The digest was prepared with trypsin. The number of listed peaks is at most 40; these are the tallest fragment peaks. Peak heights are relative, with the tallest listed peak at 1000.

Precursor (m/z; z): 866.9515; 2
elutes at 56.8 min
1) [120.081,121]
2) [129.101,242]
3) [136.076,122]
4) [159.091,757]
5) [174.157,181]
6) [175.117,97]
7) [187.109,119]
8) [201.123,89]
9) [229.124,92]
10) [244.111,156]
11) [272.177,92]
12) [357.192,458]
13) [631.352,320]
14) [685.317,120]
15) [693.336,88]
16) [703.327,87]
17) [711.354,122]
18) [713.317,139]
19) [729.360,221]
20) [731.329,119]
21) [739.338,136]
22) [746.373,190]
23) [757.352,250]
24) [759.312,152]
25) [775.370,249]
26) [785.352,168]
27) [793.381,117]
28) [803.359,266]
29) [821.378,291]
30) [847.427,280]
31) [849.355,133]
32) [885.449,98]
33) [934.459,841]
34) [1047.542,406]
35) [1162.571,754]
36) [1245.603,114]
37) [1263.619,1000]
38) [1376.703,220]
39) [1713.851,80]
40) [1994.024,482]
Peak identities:
* 175.117 = y1 +R
* 631.352 = y6
* 746.373 = y7 +D
* 847.427 = y8 +T
* 934.459 = y9 +S
* 1047.542 = y10 +L
* 1162.571 = y11 +N(deam)
* 1263.619 = y12 +T
* 1376.703 = y13 +L
* 357.192 = b3 +LGW
* 729.360 = y7-NH3
* 1245.603 = y12-H2O
* 201.123 = internal LS
* 159.091 = imm W
Assignment: LGWLTN(deam)LSTDTGANLR, 99%
Modified residues: deamidation on N6; Precursor error: +5.4 ppm; Bonds covered: 9 of 15; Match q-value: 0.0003; Observed mass: 1731.888 Da; Stretches of unproven order: L1-W3, T11-L15